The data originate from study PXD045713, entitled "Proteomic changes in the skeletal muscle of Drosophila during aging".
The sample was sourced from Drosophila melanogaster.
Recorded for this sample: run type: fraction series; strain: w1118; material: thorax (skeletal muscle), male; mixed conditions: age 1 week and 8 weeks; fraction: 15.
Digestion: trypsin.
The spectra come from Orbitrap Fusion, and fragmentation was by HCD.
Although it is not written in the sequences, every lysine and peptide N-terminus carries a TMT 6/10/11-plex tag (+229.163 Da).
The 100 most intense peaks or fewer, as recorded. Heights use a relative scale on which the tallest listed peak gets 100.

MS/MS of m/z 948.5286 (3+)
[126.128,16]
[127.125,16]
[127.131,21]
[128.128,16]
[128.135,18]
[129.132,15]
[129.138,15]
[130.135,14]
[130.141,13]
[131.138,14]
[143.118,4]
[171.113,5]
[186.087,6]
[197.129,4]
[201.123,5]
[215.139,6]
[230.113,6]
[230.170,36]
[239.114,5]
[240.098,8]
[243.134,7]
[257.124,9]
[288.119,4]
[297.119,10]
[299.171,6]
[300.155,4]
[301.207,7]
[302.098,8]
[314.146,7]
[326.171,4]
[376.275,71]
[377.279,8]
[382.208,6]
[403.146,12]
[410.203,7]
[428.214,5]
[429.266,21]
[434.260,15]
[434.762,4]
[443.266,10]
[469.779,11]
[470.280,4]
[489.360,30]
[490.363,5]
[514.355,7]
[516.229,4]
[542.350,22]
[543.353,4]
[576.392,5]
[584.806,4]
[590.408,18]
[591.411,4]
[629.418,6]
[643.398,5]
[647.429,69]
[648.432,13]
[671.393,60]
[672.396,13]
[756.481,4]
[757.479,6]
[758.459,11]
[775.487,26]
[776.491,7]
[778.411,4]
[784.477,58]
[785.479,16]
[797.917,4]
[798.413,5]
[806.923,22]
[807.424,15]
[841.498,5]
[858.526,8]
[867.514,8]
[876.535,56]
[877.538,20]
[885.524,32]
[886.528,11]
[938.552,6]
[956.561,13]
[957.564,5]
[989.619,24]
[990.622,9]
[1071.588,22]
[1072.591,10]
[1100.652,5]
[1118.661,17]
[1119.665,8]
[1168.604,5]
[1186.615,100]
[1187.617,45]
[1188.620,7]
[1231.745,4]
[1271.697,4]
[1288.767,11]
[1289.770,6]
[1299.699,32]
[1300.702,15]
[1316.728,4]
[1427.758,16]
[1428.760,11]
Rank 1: AQIELTADDIQQGLEITQGTIK
Probability correct: 0.99
PTMs: only the fixed ones; Formula: C118[13C]8H213N29[15N]2O42; Calculated mass: 2842.5693 Da; Precursor mass error: -1.9 ppm; Matched intensity: 89%; Cleavages seen: 21 of 21; Protein match: Stretchin-Mlck, isoform U (Strn-Mlck, A0A0B4KG35); Residues: 1158-1179; Neutral mass: 2842.564 Da; Order taken from the database: none
Matched peaks: 376.275 is y1, 489.360 is y2, 590.408 is y3, 647.429 is y4, 775.487 is y5, 876.535 is y6, 989.619 is y7, 1118.661 is y8, 1231.745 is y9, 1288.767 is y10, 301.207 is b1, 429.266 is b2, 542.350 is b3, 671.393 is b4, 784.477 is b5, 885.524 is b6, 956.561 is b7, 1071.588 is b8, 1186.615 is b9, 1299.699 is b10, 1427.758 is b11, 629.418 is y4-H2O, 757.479 is y5-H2O, 758.459 is y5-NH3, 858.526 is y6-H2O, 1100.652 is y8-H2O, 867.514 is b6-H2O, 938.552 is b7-H2O, 1168.604 is b9-H2O, 514.355 is a3, 643.398 is a4, 756.481 is a5, 1271.697 is a10, 143.118 is GL-CO internal, 171.113 is GL internal, 186.087 is QG internal, 197.129 is LT-H2O internal, 215.139 is LT internal, 230.113 is TQ internal, 243.134 is IE internal, 257.124 is QQ internal, 288.119 is TAD internal, 299.171 is QGL internal, 300.155 is GLE internal, 302.098 is ADD internal, 314.146 is QQG internal, 403.146 is TADD internal, 428.214 is QGLE internal, 230.170 is whole tag, 126.128 is reporter, 127.125 is reporter, 127.131 is reporter, 128.128 is reporter, 128.135 is reporter, 129.132 is reporter, 129.138 is reporter, 130.135 is reporter, 130.141 is reporter, 131.138 is reporter, 377.279 is y1 13C, 490.363 is y2 13C, 543.353 is b3 13C, 591.411 is y3 13C, 648.432 is y4 13C, 672.396 is b4 13C, 776.491 is y5 13C, 785.479 is b5 13C, 877.538 is y6 13C, 886.528 is b6 13C, 957.564 is b7 13C, 990.622 is y7 13C, 1072.591 is b8 13C, 1119.665 is y8 13C, 1187.617 is b9 13C, 1188.620 is b9 13C2, 1289.770 is y10 13C, 1300.702 is b10 13C, 1428.760 is b11 13C